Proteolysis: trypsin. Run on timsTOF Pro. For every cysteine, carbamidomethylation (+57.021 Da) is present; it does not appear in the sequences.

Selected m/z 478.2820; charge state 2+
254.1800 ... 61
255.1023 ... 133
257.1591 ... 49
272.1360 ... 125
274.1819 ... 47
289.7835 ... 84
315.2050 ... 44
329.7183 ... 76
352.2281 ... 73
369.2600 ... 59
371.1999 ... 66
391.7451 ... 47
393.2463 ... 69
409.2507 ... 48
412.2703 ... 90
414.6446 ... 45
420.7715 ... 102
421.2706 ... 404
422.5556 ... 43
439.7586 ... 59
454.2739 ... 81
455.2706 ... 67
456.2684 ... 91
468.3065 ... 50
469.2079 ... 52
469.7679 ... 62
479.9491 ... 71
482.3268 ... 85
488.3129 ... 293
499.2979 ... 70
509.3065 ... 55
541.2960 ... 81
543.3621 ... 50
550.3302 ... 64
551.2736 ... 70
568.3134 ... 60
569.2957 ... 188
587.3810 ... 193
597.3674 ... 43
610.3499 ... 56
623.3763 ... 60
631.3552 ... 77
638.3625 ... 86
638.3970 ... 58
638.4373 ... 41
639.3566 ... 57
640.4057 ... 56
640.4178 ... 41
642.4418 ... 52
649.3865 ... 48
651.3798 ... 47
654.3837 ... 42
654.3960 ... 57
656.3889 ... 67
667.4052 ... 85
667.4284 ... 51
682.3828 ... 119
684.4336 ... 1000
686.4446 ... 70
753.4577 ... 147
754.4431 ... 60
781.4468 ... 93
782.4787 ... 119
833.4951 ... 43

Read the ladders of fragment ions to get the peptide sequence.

Precursor m/z 478.2820 at 2+ works out to 954.549 Da neutral mass.

y series | from C-terminus | start H2O + H+ (19.018):
y2 274.1819: +255.1641 = a gap consistent with R + V
y4 488.3129: +214.1310 = a gap consistent with L/I + T
y5 587.3810: +99.0681 = V
y6 684.4336: +97.0526 = P
From the final y ion to the full peptide (MH+): 271.12 = a gap consistent with D + R

Reading the b ions from the N-terminus, with a proton (1.007) as the start:
b2 272.1360: +271.1287 = a gap consistent with D + R
b? 569.2957: +297.1597 = residues not identified by this step
b? 682.3828: +113.0871 = L/I
b? 781.4468: +99.0640 = V
Mass difference, last b ion to MH+ minus H2O: 156.10 = R

b 569.2957 plus y 488.3129 differs from the neutral mass plus two protons by 101.04 = T

Partial sequence: [271.1287 Da]PVTLVR. L is written for L/I.

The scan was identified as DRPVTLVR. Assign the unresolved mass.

271.1287: DR, 271.128 by calculation
Total: 954.561 Da calculated, 954.549 Da from the precursor.

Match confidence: very strong
Assigned peaks: y6 = 684.43; y4 = 488.31; y5 = 587.38; b5 = 569.30; a7 = 753.46; b2-NH3 = 255.10; b2 = 272.14; b6 = 682.38; y7^2 = 420.77; b7 = 781.45; y6-NH3 = 667.41; internal-RPVT = 454.27; prec-NH3^2 = 469.77; y3-H2O = 369.26; y2-NH3 = 257.16; y2 = 274.18; a6 = 654.38